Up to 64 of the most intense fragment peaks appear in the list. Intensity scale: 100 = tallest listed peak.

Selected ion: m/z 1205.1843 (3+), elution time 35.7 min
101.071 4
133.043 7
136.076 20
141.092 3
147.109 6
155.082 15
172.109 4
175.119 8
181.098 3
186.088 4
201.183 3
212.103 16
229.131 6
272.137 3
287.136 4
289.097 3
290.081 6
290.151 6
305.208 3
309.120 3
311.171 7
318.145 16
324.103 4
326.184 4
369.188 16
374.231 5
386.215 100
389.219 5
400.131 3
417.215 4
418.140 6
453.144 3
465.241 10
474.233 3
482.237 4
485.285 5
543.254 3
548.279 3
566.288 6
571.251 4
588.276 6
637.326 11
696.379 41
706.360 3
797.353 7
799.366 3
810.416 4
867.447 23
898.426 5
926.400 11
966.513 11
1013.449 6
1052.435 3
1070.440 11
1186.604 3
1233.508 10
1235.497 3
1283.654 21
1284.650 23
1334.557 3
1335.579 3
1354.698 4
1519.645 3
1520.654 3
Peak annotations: 175.119 is y1, 386.215 is y4, 485.285 is y5, 696.379 is y7, 810.416 is y8, 867.447 is y9, 966.513 is y10, 1186.604 is y12, 1283.654 is y13, 1354.698 is y14, 465.241 is b1, 566.288 is b2, 637.326 is b3, 797.353 is b4, 926.400 is b5, 1013.449 is b6, 1070.440 is b7, 1233.508 is b8, 1334.557 is b9, 1519.645 is b11, 272.137 is y3-NH3, 369.188 is y4-NH3, 1335.579 is y25-H2O^2, 548.279 is b2-H2O, 1052.435 is b7-H2O, 155.082 is internal PG, 186.088 is internal GQ, 212.103 is internal NP, 287.136 is internal TGQ, 289.097 is internal QC[Carbamidomethyl], 290.081 is internal C[Carbamidomethyl]E, 311.171 is internal PNV, 318.145 is internal PGY, 324.103 is internal YC[Carbamidomethyl], 400.131 is internal C[Carbamidomethyl]EQ-H2O, 417.215 is internal PGYV, 418.140 is internal C[Carbamidomethyl]EQ, 453.144 is internal YC[Carbamidomethyl]E, 474.233 is internal PGYVG, 588.276 is internal PGYVGN, 101.071 is Q immonium, 133.043 is C(cam) immonium, 136.076 is Y immonium, 1284.650 is y13 isotope, 1520.654 is b11 isotope
Potential peptides:
#1 [iTRAQ8plex]-C[Carbamidomethyl]TAC[Carbamidomethyl]ESGYTGQYC[Carbamidomethyl]EQC[Carbamidomethyl]APGYVGNPNVPGGR (confidence 99%)
Formula: C142[13C]7H225N44[15N]O52S4 | Calculated mass: 3612.5433 Da | Share of listed intensity explained: 87% | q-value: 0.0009 | Observed mass: 3612.531 Da | Residues the ladder does not order: G10-Q11, Y12-C16, G19-Y20, P24-N25, P27-G29

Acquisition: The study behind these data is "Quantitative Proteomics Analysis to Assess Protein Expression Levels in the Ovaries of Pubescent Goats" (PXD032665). The material is from Capra hircus. Conditions of this sample: strain: Anhui white goat; material: ovary; itraq mix: prepubertal and pubertal ovaries. Protease for the digest: trypsin. Analysis was carried out on Q Exactive HF.